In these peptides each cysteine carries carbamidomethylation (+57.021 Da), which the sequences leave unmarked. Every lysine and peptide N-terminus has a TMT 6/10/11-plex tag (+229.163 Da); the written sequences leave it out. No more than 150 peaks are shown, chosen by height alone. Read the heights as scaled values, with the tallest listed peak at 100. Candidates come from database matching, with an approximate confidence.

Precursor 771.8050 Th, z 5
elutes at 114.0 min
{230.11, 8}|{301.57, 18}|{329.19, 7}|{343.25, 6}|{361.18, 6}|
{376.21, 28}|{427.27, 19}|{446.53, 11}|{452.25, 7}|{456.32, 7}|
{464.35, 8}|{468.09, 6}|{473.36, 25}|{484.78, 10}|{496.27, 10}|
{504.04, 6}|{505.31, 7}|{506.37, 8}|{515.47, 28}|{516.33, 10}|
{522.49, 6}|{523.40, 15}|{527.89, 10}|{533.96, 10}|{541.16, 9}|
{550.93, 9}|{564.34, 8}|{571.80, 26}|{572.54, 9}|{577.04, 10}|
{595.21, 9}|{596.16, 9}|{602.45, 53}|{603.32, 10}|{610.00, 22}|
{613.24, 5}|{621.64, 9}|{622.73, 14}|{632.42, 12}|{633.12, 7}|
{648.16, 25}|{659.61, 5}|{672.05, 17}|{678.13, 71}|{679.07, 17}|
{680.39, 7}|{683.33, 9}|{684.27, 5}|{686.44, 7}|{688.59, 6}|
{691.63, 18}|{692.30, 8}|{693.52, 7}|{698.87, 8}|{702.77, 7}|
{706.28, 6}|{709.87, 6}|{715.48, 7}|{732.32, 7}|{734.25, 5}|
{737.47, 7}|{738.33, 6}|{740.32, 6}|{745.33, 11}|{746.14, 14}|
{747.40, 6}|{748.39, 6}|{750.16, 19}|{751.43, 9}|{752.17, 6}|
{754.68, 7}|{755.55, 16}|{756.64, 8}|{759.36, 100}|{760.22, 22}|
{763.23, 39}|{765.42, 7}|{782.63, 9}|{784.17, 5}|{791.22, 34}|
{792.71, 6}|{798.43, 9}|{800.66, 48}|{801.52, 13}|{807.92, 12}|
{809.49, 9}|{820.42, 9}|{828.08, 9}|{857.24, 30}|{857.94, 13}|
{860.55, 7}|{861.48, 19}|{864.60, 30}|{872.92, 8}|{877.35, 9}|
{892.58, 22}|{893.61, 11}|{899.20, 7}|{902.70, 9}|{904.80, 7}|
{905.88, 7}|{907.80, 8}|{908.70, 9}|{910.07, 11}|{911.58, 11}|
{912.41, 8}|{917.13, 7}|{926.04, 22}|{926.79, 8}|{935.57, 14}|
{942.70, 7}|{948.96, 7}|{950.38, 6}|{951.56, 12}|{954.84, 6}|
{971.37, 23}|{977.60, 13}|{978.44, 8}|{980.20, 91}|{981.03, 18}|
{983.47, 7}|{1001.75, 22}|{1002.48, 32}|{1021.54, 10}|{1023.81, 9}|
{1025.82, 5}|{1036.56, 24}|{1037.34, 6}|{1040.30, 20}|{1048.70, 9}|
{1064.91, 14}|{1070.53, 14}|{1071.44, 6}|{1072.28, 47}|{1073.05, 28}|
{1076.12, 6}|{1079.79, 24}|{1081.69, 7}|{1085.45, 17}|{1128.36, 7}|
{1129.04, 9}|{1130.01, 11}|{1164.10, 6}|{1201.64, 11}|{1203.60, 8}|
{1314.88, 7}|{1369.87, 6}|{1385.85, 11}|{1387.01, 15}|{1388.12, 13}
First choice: ALEEKPNNPEFSSGLAIAM[Oxidation]YHLDNHPEK
How sure: confident
Modified residues: oxidation on M19
Chemical formula: C163[13C]12H271N40[15N]3O52S
Explained intensity: 31%
Bonds covered: 14 of 27
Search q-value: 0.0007
Source protein: Interferon-induced protein with tetratricopeptide repeats 3 (IFIT3, O14879)
Taxon: Homo sapiens
Order not fixed by the main ion series: A1-N8, P9-E10, M19-Y20, L22-H25
Peak annotations:
376.21  y1
505.31  y2
515.47  b5 2+ or a3
602.45  y3
603.32  y3 iso1
610.00  y8 2+
678.13  b8 2+
759.36  y18 3+
791.22  b10 2+
800.66  y11 2+
864.60  b11 2+
948.96  y14 2+
951.56  b13 2+ or y6-NH3
977.60  y15 2+
980.20  b14 2+
1036.56  b15 2+
1072.28  b16 2+
1081.69  y7
1164.10  b18 2+
1201.64  y8-NH3

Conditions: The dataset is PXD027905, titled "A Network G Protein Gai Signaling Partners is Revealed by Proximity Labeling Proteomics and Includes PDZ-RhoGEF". Species sampled: Homo sapiens. Proteins were subjected to digestion with trypsin. These are CID spectra acquired on Orbitrap Fusion. Fragment tolerance: 0.5 m/z.